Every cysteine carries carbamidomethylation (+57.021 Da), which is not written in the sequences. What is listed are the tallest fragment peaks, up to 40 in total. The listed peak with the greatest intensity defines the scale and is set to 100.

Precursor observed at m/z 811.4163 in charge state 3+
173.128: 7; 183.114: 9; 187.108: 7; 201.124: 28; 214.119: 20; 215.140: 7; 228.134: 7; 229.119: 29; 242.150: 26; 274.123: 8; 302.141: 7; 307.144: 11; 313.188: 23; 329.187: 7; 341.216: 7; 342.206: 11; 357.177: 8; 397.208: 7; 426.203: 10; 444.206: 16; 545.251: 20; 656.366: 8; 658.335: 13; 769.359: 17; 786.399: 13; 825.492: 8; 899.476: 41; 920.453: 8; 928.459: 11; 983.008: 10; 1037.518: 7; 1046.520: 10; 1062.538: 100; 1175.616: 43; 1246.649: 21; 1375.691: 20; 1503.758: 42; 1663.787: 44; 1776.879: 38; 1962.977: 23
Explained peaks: y8 = 1062.538, y14 = 1663.787, y9 = 1175.616, y13 = 1503.758, y7 = 899.476, y15 = 1776.879, b2 = 229.119, a2 = 201.124, int LQ = 242.150, y17 = 1962.977, y10 = 1246.649, y4 = 545.251, y11 = 1375.691, y6-17 = 769.359, y3 = 444.206, y6 = 786.399, y5 = 658.335, y2 = 307.144, b3 = 342.206, int LC = 274.123, int DLQ = 357.177, b6 = 656.366, y18-17^2 = 1037.518, int SV = 187.108, int LT = 215.140
Peptide candidates: {"LDLQSVLCGAEAIYLQLTHCK": "firm"}
Mods: only the fixed ones
Molecular formula: C106H174N28O33S2
Error: +1.3 ppm
Share of listed intensity explained: 80%
Cleavages seen: 16 of 20
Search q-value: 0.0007
Source protein: TBC1 domain family member 15 (tbc1d17, F1QXN6)
Position in protein: 558-578
Residues the ladder does not order: L1-D2, S5-V6, G9-A10, C20-K21

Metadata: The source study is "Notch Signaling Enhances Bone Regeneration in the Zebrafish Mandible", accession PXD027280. The sample derives from Danio rerio. Sample details: material: regenerating mandible tissue. Proteins were proteolysed with trypsin. Data were collected on Q Exactive HF. Fragments with a clear isotope pattern were recalculated as singly charged ions.